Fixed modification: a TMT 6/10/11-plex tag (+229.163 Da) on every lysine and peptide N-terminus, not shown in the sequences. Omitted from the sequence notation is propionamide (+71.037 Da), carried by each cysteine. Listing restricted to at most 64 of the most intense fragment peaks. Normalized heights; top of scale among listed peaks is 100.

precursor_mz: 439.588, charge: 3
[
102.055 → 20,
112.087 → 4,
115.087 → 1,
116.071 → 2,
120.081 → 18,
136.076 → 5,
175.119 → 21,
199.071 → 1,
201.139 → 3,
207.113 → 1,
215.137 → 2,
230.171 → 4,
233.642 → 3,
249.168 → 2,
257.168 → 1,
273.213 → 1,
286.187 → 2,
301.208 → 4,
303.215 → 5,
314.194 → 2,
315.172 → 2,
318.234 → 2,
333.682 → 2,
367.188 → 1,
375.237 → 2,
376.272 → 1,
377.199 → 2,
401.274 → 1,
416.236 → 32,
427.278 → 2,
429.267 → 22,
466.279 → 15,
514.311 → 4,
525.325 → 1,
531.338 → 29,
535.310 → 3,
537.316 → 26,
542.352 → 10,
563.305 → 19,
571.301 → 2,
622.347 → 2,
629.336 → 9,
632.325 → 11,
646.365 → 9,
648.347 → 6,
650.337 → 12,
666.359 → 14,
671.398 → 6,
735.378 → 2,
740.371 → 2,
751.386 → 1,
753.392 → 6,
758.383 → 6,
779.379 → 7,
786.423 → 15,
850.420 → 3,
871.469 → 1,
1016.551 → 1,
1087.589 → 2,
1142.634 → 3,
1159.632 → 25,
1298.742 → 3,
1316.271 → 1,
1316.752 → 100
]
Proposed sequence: AQIEDSLRR - high
Modifications: only the fixed ones | Calculated monoisotopic mass: 1315.7411 Da | Matched intensity: 57% | Cleavages seen: 6 of 8 | Protein: Coiled-coil domain-containing protein 124 (Ccdc124, Q9D8X2) | Location: 97-105 | Protein's organism: Mus musculus | Residues whose order the peaks leave open: S6-R8
Fragment assignments:
Imm-E	102.055
Imm-R-NH3	112.087
y1	175.119
tag ion	230.171
y4-H2O++	257.168
a1	273.213
b1	301.208
y2-NH3	314.194
y5-NH3++	315.172
a2	401.274
y3-NH3	427.278
b2	429.267
y4-NH3	514.311
b3-NH3	525.325
y4	531.338
b3	542.352
b8-NH3++	563.305
y5-NH3	629.336
y5	646.365
b4	671.398
y6-NH3	758.383
b5	786.423
y7-NH3	871.469
y8	1016.551
b8	1142.634
precursor	1316.752

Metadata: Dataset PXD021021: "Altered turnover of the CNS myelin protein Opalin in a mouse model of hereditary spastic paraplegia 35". The sample was obtained from Mus musculus. The study asks how loss of fatty acid 2-hydroxylase (FA2H), the cause of spastic paraplegia 35, changes the protein make-up of central nervous system myelin. Brain myelin from wild-type and FA2H knockout mice aged 6, 13 and 17 months was compared by TMT-labelled quantitative proteomics. Sample details: material: brain myelin; mixed conditions: wild type and FA2H knockout at 6, 13 and 17 months. The proteins were cleaved with trypsin. Instrument for these spectra: LTQ Orbitrap Velos. Multiply charged fragments may be listed at their singly charged m/z, since the data were charge-deconvoluted.